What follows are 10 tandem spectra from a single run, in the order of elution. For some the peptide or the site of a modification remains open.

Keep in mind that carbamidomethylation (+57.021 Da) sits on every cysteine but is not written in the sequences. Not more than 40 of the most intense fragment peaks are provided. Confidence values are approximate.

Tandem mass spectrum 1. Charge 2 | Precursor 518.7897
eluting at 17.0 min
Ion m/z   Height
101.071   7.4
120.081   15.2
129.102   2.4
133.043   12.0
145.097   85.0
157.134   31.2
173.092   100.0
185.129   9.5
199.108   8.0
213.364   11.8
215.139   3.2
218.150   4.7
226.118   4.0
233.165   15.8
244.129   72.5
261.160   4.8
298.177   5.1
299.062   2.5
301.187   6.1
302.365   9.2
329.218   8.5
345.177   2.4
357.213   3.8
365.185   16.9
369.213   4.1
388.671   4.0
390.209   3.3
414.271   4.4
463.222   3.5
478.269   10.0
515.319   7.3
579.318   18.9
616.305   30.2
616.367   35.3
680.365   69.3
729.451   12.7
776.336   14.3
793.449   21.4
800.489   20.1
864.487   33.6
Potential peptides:
1) TAAITTIM[+15.9949]AK [0.99]
Mods: oxidation on M8
Precursor error: +1.4 ppm
Backbone bonds with an ion: 7 of 9
Species: Legionella pneumophila
Measured neutral mass: 1035.565 Da
Order taken from the database: T1-A2, A9-K10
Peak identities: 173.092 [b2], 145.097 [a2], 244.129 [b3], 680.365 [y6], 616.367 [y6-64], 864.487 [y8], 157.134 [internal AI-28], 793.449 [y7], 800.489 [y8-64], 579.318 [y5], 365.185 [y3], 729.451 [y7-64], 478.269 [y4], 185.129 [internal AI], 329.218 [a4], 515.319 [y5-64], 301.187 [y3-64], 218.150 [y2], 414.271 [y4-64], 226.118 [b3-18], 357.213 [b4], 463.222 [internal TTIM[+15.9949]], 215.139 [internal IT], 129.102 [y1-18]

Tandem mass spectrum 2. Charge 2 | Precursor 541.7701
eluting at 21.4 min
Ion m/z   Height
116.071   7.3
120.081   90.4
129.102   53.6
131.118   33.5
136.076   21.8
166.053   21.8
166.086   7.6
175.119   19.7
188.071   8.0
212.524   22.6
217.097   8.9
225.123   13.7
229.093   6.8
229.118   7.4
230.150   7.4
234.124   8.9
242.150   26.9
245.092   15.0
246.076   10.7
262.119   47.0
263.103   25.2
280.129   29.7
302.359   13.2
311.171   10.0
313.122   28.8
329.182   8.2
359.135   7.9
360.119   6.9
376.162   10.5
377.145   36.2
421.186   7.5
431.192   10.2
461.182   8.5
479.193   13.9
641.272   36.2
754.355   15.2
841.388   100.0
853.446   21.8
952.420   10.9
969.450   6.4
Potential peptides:
1) IQSIGYMDR [0.99]
Mods: none
Precursor error: +2.8 ppm
Backbone bonds with an ion: 6 of 8
Species: Legionella pneumophila
Measured neutral mass: 1081.526 Da
Order taken from the database: G5-Y6, M7-D8
Peak identities: 841.388 [y7], 641.272 [y5], 242.150 [b2], 136.076 [immonium Y], 175.119 [y1], 754.355 [y6], 225.123 [b2-17], 952.420 [y8-17], 311.171 [b3-18], 329.182 [b3], 421.186 [y3], 969.450 [y8]

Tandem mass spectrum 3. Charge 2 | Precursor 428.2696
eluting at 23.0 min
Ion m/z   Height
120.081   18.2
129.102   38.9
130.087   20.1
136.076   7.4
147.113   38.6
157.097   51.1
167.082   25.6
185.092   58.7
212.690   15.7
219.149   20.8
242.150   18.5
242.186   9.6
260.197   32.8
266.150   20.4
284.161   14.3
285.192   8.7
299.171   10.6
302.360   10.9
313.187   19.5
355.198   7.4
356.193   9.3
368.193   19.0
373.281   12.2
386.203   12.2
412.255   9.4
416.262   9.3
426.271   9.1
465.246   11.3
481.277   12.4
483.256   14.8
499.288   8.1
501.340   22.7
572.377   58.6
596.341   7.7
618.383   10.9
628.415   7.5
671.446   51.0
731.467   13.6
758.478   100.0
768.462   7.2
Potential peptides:
1) PSVAGAILK [0.99]
Mods: none
Precursor error: +2.4 ppm
Backbone bonds with an ion: 7 of 8
Measured neutral mass: 854.525 Da
Order taken from the database: G5-A6
Peak identities: 758.478 [y8], 185.092 [b2], 572.377 [y6], 157.097 [a2], 671.446 [y7], 129.102 [y1-18], 147.113 [y1], 260.197 [y2], 167.082 [b2-18], 501.340 [y5], 266.150 [b3-18], 130.087 [y1-17], 313.187 [internal AGAI], 242.150 [internal GAI], 483.256 [b6], 284.161 [b3], 373.281 [y3], 465.246 [b6-18], 299.171 [internal VAGA], 242.186 [y2-18], 596.341 [b7], 355.198 [b4]

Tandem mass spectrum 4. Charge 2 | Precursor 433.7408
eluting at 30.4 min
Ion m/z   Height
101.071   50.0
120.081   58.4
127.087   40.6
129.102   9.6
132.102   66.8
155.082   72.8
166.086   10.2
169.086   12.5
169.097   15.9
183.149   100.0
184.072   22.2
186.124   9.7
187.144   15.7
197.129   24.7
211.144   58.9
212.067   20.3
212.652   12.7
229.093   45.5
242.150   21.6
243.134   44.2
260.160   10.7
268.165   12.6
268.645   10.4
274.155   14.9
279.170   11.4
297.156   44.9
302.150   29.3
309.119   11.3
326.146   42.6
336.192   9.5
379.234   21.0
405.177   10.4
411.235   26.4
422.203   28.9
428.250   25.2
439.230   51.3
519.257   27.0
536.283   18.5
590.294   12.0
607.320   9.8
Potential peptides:
1) NNPLPAQL [0.99]
Mods: none
Precursor error: +1.5 ppm
Backbone bonds with an ion: 6 of 7
Measured neutral mass: 865.467 Da
Order taken from the database: none
Peak identities: 132.102 [y1], 439.230 [b4], 101.071 [immonium Q], 229.093 [b2], 297.156 [internal PAQ], 243.134 [y2-17], 326.146 [b3], 422.203 [b4-17], 519.257 [b5-17], 411.235 [a4], 428.250 [y4], 242.150 [y2-18], 379.234 [internal PLPA], 212.067 [b2-17], 536.283 [b5], 590.294 [b6-17], 309.119 [b3-17], 260.160 [y2], 607.320 [b6]

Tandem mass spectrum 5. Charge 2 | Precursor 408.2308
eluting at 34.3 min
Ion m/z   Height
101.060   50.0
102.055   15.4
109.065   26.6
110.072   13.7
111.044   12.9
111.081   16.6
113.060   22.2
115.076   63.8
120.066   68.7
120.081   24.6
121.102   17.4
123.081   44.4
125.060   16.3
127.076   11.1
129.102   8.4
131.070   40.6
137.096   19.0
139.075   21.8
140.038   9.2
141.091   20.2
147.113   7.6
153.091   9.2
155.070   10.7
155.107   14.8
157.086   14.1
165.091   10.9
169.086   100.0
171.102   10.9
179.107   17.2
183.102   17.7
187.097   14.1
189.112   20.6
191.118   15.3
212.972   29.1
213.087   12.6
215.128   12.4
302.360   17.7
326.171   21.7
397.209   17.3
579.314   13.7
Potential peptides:
1) LPDLASVT [0.40]
Measured neutral mass: 814.447 Da
Peak identities: 120.066 [y1], 326.171 [b3], 102.055 [y1-18], 579.314 [b6-18]

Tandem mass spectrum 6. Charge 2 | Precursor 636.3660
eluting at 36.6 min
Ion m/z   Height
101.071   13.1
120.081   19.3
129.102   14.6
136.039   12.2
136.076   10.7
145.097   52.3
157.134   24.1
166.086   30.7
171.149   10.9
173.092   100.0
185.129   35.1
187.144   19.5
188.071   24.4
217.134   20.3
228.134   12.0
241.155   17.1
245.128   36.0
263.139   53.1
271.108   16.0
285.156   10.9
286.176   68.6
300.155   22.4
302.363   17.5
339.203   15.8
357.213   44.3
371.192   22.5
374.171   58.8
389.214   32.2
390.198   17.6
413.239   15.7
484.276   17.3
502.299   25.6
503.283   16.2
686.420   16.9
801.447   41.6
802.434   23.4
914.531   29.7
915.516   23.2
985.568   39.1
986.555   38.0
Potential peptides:
1) TAIAIDAIINQ[+0.9840]K [0.20]
2) TAIAIDAIINQK isolated at M+1 [0.15]
Measured neutral mass: 1270.717 Da
Peak identities (top candidate): 173.092 [b2], 286.176 [b3], 145.097 [a2], 357.213 [b4], 986.555 [y9], 802.434 [y7], 915.516 [y8], 371.192 [internal AIDA], 300.155 [internal AID], 390.198 [y3], 503.283 [y4], 339.203 [b4-18], 413.239 [internal IAID], 129.102 [y1-18]

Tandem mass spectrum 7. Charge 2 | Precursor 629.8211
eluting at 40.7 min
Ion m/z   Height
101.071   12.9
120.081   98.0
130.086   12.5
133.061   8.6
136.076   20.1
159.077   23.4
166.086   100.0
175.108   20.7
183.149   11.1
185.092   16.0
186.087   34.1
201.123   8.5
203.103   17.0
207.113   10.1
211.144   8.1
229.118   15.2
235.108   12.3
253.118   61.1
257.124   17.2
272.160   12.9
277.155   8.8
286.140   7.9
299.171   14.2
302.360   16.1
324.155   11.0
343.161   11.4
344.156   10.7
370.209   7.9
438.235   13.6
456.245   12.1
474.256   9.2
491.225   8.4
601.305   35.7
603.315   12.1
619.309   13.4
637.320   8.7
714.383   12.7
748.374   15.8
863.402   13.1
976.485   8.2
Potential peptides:
1) TTTGLYLGQASF [0.99]
Mods: none
Precursor error: +2.8 ppm
Backbone bonds with an ion: 6 of 11
Measured neutral mass: 1257.628 Da
Order taken from the database: T3-L5, L7-Q9
Peak identities: 166.086 [y1], 120.081 [immonium F], 253.118 [y2], 186.087 [internal GQ], 159.077 [internal TG], 175.108 [a2], 136.076 [immonium Y], 257.124 [internal GQA], 203.103 [b2], 185.092 [b2-18], 299.171 [internal LGQ], 619.309 [b6-18], 101.071 [immonium Q], 272.160 [internal TGL], 235.108 [y2-18], 456.245 [b5-18], 343.161 [b4-18], 324.155 [y3], 344.156 [internal GQAS], 474.256 [b5], 277.155 [internal LY], 637.320 [b6], 491.225 [y5-18], 370.209 [internal LGQA], 286.140 [b3-18]

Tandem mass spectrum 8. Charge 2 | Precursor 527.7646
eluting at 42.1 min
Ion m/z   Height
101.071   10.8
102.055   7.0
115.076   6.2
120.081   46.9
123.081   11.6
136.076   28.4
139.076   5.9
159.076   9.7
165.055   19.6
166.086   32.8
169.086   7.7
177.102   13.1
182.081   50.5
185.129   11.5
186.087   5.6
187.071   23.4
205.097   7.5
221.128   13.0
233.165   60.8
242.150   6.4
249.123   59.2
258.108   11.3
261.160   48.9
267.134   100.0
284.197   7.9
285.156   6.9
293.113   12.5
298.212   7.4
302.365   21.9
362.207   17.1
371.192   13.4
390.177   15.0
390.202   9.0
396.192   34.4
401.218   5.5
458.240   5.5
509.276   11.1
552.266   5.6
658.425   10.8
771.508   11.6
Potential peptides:
1) GFQGILAGEY [0.80]
Measured neutral mass: 1053.515 Da
Peak identities: 182.081 [y1], 120.081 [immonium F], 136.076 [immonium Y], 390.177 [b4], 371.192 [internal LAGE], 177.102 [a2], 293.113 [y2-18], 258.108 [internal AGE], 101.071 [immonium Q], 284.197 [internal GIL], 205.097 [b2], 298.212 [internal ILA], 102.055 [immonium E], 242.150 [internal LAG], 552.266 [y5]

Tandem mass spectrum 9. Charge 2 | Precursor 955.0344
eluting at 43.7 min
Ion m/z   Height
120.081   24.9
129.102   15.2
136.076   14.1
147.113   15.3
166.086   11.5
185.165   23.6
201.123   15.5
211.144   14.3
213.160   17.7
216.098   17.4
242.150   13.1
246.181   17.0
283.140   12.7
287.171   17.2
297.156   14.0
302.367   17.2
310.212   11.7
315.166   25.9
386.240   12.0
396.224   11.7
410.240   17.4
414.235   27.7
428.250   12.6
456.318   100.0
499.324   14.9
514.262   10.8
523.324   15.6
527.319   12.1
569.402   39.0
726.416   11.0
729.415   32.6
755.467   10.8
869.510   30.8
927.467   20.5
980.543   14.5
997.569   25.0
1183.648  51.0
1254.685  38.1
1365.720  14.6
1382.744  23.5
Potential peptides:
1) VLSGGIQAWQNADLPLVK [0.99]
Mods: none
Precursor error: +3.8 ppm
Backbone bonds with an ion: 12 of 17
Measured neutral mass: 1908.054 Da
Order taken from the database: V1-L2, S3-G5, A12-D13, P15-L16
Peak identities: 456.318 [y4], 1183.648 [y10], 569.402 [y5], 1254.685 [y11], 869.510 [y8], 414.235 [b5], 315.166 [internal LSGG], 997.569 [y9], 185.165 [a2], 1382.744 [y12], 213.160 [b2], 246.181 [y2], 201.123 [internal LS], 147.113 [y1], 129.102 [y1-18], 499.324 [a6], 1365.720 [y12-17], 980.543 [y9-17], 211.144 [internal LP], 242.150 [internal IQ], 527.319 [b6], 386.240 [a5], 396.224 [b5-18], 310.212 [internal PLV], 726.416 [b8], 755.467 [y7]

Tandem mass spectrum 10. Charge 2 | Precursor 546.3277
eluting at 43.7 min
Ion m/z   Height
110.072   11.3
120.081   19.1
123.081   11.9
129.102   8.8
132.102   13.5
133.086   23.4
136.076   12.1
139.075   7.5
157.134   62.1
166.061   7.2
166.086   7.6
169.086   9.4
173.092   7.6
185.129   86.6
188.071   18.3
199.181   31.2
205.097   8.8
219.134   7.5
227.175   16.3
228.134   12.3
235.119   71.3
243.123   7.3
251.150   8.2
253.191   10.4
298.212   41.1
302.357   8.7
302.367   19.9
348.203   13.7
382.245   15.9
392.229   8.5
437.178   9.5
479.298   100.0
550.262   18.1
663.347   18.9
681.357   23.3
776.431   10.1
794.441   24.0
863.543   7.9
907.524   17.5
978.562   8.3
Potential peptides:
1) LALLSDPHLL [0.99]
Mods: none
Precursor error: +2.0 ppm
Backbone bonds with an ion: 7 of 9
Species: Legionella pneumophila
Measured neutral mass: 1090.641 Da
Order taken from the database: S5-D6, H8-L9
Peak identities: 479.298 [y4], 185.129 [b2], 235.119 [internal PH], 157.134 [a2], 298.212 [b3], 794.441 [y7], 681.357 [y6], 663.347 [y6-18], 907.524 [y8], 227.175 [y2-18], 382.245 [y3], 348.203 [internal PHL], 132.102 [y1], 110.072 [immonium H], 776.431 [y7-18], 437.178 [internal SDPH], 978.562 [y9], 251.150 [internal HL]

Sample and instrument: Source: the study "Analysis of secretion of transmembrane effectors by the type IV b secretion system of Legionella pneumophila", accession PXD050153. Derived from Legionella pneumophila. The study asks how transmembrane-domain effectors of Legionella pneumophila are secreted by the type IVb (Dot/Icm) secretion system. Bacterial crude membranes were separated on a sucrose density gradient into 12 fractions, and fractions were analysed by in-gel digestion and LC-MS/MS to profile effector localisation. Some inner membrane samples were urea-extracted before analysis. Digestion of the proteins employed trypsin. Instrument = Q Exactive; fragmentation = HCD.